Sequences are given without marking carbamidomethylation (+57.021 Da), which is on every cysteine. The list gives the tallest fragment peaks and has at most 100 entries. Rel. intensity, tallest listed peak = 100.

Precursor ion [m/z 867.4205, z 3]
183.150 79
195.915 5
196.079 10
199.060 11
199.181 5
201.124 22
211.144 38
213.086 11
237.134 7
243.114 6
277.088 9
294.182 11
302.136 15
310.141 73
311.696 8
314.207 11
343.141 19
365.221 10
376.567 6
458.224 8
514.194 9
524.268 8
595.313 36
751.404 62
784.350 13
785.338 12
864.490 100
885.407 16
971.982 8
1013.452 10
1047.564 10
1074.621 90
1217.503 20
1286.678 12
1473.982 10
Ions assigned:
ion	m/z
y2 +FK	294.182
y3 +A	365.221
y5 +TE	595.313
y7 +GV	751.404
y8 +L	864.490
y10 +PI	1074.621
y12 +PD	1286.678
b6	785.338
b8 +VE	1013.452
b10 +M[Oxidation]G	1217.503
b3-H2O	343.141
internal-PI-CO	183.150
internal-VT	201.124
internal-PI	211.144
internal-PD	213.086
internal-HV	237.134
internal-EM[Oxidation]	277.088
internal-TEA	302.136
internal-PPD	310.141
Putative peptide: SSWWTHVEM[Oxidation]GPPDPILGVTEAFK 0.90
PTMs: oxidation on M9
Calculated monoisotopic mass: 2599.2417 Da
Precursor mass error: -0.8 ppm
Bonds covered: 10 of 22
Protein: Aspartate aminotransferase, mitochondrial (Got2, P05202)
Protein positions: 30-52
Neutral mass: 2599.240 Da
Peptide ends: one end was not made by the enzyme

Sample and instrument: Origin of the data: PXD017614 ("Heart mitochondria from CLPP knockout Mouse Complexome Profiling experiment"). Taxon: Mus musculus. Sample details: material: heart mitochondria; extract: digitonin, BN-PAGE gel slices. The protease here was trypsin. Instrument | Q Exactive. Where isotope peaks gave a fragment's charge, it was converted to its singly charged m/z.